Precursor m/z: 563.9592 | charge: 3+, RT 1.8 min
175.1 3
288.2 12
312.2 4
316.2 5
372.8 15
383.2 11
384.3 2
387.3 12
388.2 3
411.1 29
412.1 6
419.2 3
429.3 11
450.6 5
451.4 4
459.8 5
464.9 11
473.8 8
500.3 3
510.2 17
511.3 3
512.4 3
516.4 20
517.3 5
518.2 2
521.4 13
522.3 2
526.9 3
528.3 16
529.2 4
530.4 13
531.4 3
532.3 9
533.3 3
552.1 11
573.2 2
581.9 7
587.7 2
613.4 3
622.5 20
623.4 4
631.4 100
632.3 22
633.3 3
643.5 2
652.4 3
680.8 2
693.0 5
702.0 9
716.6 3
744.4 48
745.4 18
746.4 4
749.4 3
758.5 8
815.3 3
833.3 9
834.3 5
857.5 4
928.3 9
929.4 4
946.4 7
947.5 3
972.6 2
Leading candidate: EEAVVW[Trp->Kynurenin]DILDEVIR (90%)
Mods: oxidation to kynurenine on W6; Chemical formula: C75H120N18O26; Calculated mass: 1688.8621 Da; Precursor error: -3.8 ppm; Intensity explained: 81%; Bond coverage: 11 of 13; Precursor neutral mass: 1688.856 Da
Fragment ions: 175.1 y1, 288.2 y2, 387.3 y3, 516.4 y4, 631.4 y5, 316.2 y5++, 744.4 y6, 372.8 y6++, 857.5 y7, 972.6 y8, 581.9 y9++, 680.8 y11++, 716.6 y12++, 528.3 b5, 833.3 b7, 946.4 b8, 473.8 b8++, 530.4 b9++, 652.4 b11++, 702.0 b12++, 613.4 y5-H2O, 622.5 y10-H2O++, 312.2 b3-H2O, 411.1 b4-H2O, 510.2 b5-H2O, 815.3 b7-H2O, 464.9 b8-H2O++, 521.4 b9-H2O++, 500.3 a5, 429.3 b4 or y7++, 388.2 y3 isotope, 412.1 b4-H2O isotope, 511.3 b5-H2O isotope, 517.3 y4 isotope, 529.2 b5 isotope, 632.3 y5 isotope, 745.4 y6 isotope, 834.3 b7 isotope, 947.5 b8 isotope

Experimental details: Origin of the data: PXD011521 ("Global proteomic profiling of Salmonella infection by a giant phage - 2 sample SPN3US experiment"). Digestion was done with trypsin. Acquisition instrument: LTQ Orbitrap Velos. Low-resolution MS/MS; allow 0.5 m/z on fragment masses.